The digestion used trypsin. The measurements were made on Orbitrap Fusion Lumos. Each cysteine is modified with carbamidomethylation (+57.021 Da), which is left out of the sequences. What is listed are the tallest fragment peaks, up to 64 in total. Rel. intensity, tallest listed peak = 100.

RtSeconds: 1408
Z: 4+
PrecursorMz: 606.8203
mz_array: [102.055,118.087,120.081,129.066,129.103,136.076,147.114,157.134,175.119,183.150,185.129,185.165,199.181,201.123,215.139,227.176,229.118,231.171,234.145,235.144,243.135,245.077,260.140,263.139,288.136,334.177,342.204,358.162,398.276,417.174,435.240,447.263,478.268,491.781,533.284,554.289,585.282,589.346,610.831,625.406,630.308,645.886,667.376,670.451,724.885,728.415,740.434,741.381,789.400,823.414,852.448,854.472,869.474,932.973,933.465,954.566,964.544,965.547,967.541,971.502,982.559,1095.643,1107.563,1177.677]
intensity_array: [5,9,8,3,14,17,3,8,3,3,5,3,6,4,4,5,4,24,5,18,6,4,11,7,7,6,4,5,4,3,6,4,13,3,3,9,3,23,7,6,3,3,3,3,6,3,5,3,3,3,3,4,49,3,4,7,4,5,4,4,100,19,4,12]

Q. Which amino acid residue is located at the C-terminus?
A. Residue: lysine (K).

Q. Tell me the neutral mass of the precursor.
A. Applying (m/z − 1.00728) × 4 yields 2423.252 Da.

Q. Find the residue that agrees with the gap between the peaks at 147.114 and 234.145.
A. The peaks are 87.031 apart, matching serine (S) with residue mass 87.032.

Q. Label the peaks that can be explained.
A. 102.055 imm. E, 120.081 imm. F, 129.103 y1-H2O, 136.076 imm. Y, 147.114 y1, 234.145 y2, 235.144 a2, 263.139 b2, 334.177 b3, 342.204 IID internal, 358.162 EDL internal, 447.263 b4, 478.268 y4, 554.289 y10(2+), 610.831 y11(2+), 667.376 y12(2+), 724.885 y13(2+), 728.415 y6, 789.400 y14(2+), 932.973 y17(2+), 1107.563 y10

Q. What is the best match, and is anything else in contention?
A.
#1 YVAIIDATEDLIGNAHHLPFSK 0.99

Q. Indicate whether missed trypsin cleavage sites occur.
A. No site was missed.

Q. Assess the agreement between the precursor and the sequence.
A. Calc. m/z 606.8194, error +1.5 ppm.

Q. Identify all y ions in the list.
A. y1, y2, y4, y6, y10, y11, y12, y13, y14 and y17.